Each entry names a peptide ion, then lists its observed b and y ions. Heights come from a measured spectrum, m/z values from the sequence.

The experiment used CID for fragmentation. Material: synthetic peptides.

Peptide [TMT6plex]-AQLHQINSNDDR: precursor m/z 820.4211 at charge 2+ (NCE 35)
290.146, 75 [y2]
301.207, 50 [b1]
429.266, 75 [b2]
542.350, 50 [b3]
679.409, 50 [b4]
720.291, 50 [y6]
807.467, 50 [b5]
833.375, 25 [y7]
920.552, 50 [b6]
961.433, 50 [y8]
1034.594, 25 [b7]
1098.492, 75 [y9]
1211.576, 25 [y10]
1339.635, 25 [y11]
1350.696, 100 [b10]
1465.723, 75 [b11]

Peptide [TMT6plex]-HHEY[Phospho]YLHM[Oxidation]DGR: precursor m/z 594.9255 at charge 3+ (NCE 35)
175.119, 2 [y1]
232.140, 37 [y2]
247.605, 2 [y4++]
252.648, 2 [b2++]
316.134, 6 [y5++]
317.169, 7 [b3++]
347.167, 5 [y3]
367.229, 7 [b1]
372.677, 2 [y6++]
438.684, 21 [b4++]
454.208, 3 [y7++]
494.203, 14 [y4]
504.288, 16 [b2]
520.215, 36 [b5++]
575.723, 23 [y8++]
576.758, 67 [b6++]
631.262, 31 [y5]
633.331, 13 [b3]
640.244, 6 [y9++]
645.287, 19 [b7++]
708.774, 6 [y10++]
718.805, 7 [b8++]
744.346, 49 [y6]
776.318, 100 [b9++]
804.829, 7 [b10++]
876.360, 3 [b4]
907.409, 4 [y7]
1039.424, 3 [b5]
1150.439, 2 [y8]
1152.508, 11 [b6]

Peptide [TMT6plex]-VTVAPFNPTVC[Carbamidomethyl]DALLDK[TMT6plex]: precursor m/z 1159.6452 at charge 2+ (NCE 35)
329.239, 5 [b1]
376.276, 40 [y1]
430.286, 24 [b2]
491.303, 11 [y2]
529.355, 47 [b3]
600.392, 96 [b4]
604.387, 11 [y3]
680.871, 1 [y10++]
697.445, 4 [b5]
717.471, 12 [y4]
788.508, 55 [y5]
844.513, 12 [b6]
859.953, 8 [y13++]
895.471, 9 [y14++]
903.535, 14 [y6]
958.556, 54 [b7]
995.529, 1 [y16++]
1055.609, 2 [b8]
1063.566, 35 [y7]
1162.634, 3 [y8]
1255.725, 12 [b10]
1263.682, 6 [y9]
1360.734, 72 [y10]
1415.755, 7 [b11]
1474.777, 18 [y11]
1530.782, 28 [b12]
1601.819, 5 [b13]
1621.846, 6 [y12]
1714.904, 5 [b14]
1718.898, 100 [y13]
1789.936, 34 [y14]
1827.988, 5 [b15]
1889.004, 6 [y15]
1943.015, 24 [b16]
1990.052, 9 [y16]

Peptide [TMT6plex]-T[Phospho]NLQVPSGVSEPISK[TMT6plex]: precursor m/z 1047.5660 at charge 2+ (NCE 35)
376.276, 19 [y1]
411.184, 5 [b1]
463.308, 7 [y2]
525.227, 2 [b2]
576.392, 2 [y3]
615.351, 6 [y10++]
638.311, 7 [b3]
664.885, 1 [y11++]
673.445, 32 [y4]
728.914, 12 [y12++]
766.370, 27 [b4]
785.456, 15 [y13++]
802.487, 9 [y5]
842.478, 3 [y14++]
865.438, 59 [b5]
889.519, 17 [y6]
962.491, 14 [b6]
988.588, 7 [y7]
1106.544, 2 [b8]
1132.641, 5 [y9]
1205.613, 6 [b9]
1229.694, 100 [y10]
1292.645, 2 [b10]
1328.762, 21 [y11]
1421.688, 7 [b11]
1456.821, 6 [y12]
1518.740, 1 [b12]
1569.905, 3 [y13]
1631.824, 2 [b13]
1683.948, 8 [y14]
1718.856, 4 [b14]

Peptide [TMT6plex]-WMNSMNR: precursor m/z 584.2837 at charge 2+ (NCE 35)
175.119, 14 [y1]
254.121, 1 [y4++]
289.162, 10 [y2]
376.663, 35 [y6++]
416.250, 19 [b1]
420.202, 4 [y3]
507.234, 38 [y4]
547.290, 27 [b2]
621.277, 18 [y5]
661.333, 86 [b3]
748.365, 29 [b4]
752.318, 100 [y6]
879.405, 26 [b5]
993.448, 44 [b6]

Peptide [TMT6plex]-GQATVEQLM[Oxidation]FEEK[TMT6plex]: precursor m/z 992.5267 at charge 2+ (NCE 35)
287.192, 9 [b1]
376.276, 80 [y1]
415.250, 34 [b2]
486.287, 36 [b3]
505.318, 59 [y2]
585.307, 14 [y7++]
587.335, 55 [b4]
634.361, 36 [y3]
686.403, 73 [b5]
781.429, 59 [y4]
815.446, 100 [b6]
928.465, 68 [y5]
943.505, 93 [b7]
1041.549, 25 [y6]
1056.589, 80 [b8]
1169.607, 32 [y7]
1203.624, 20 [b9]
1298.650, 45 [y8]
1350.693, 14 [b10]
1397.718, 20 [y9]
1479.735, 23 [b11]
1498.766, 20 [y10]
1569.803, 11 [y11]
1608.778, 27 [b12]
1697.862, 2 [y12]

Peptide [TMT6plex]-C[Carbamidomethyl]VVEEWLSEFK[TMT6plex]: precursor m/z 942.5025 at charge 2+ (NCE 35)
376.276, 37 [y1]
390.201, 43 [b1]
489.269, 46 [b2]
523.344, 58 [y2]
584.316, 2 [y7++]
588.338, 42 [b3]
652.387, 26 [y3]
698.372, 2 [y9++]
717.380, 67 [b4]
739.419, 78 [y4]
846.423, 100 [b5]
852.503, 54 [y5]
1032.502, 69 [b6]
1038.582, 75 [y6]
1145.586, 61 [b7]
1167.625, 49 [y7]
1232.618, 15 [b8]
1296.667, 46 [y8]
1361.661, 27 [b9]
1395.736, 45 [y9]
1494.804, 28 [y10]
1508.729, 20 [b10]

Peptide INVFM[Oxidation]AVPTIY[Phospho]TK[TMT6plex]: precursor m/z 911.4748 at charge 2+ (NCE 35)
376.276, 12 [y1]
474.271, 2 [b4]
477.323, 3 [y2]
516.272, 1 [y6++]
601.325, 1 [y8++]
621.307, 3 [b5]
674.843, 3 [y9++]
692.344, 7 [b6]
720.353, 14 [y3]
748.377, 6 [y10++]
791.412, 44 [b7]
797.911, 4 [y11++]
833.437, 9 [y4]
854.933, 13 [y12++]
888.465, 10 [b8]
934.485, 3 [y5]
989.512, 2 [b9]
1031.538, 100 [y6]
1102.597, 5 [b10]
1130.606, 9 [y7]
1201.643, 5 [y8]
1345.626, 2 [b11]
1348.678, 3 [y9]
1446.674, 5 [b12]
1495.747, 4 [y10]

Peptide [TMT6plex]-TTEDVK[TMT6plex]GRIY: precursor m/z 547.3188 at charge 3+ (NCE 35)
182.081, 1 [y1]
295.165, 2 [y2]
331.218, 2 [b1]
432.266, 2 [b2]
433.276, 3 [y5++]
451.266, 1 [y3]
482.811, 100 [y6++]
508.288, 2 [y4]
540.324, 9 [y7++]
561.308, 5 [b3]
566.834, 8 [b6++]
595.345, 6 [b7++]
604.845, 3 [y8++]
655.369, 3 [y9++]
673.396, 1 [b8++]
676.335, 43 [b4]
729.938, 3 [b9++]

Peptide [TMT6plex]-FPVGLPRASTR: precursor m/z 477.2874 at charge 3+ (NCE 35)
175.119, 18 [y1]
276.167, 1 [y2]
344.198, 15 [y6++]
363.199, 4 [y3]
377.239, 58 [b1]
400.741, 3 [y7++]
429.251, 6 [y8++]
434.236, 25 [y4]
498.813, 9 [b7++]
527.312, 87 [y10++]
534.332, 3 [b8++]
573.360, 16 [b3]
577.848, 10 [b9++]
590.337, 1 [y5]
628.372, 51 [b10++]
630.381, 100 [b4]
687.390, 4 [y6]
743.465, 33 [b5]
840.518, 10 [b6]
857.495, 3 [y8]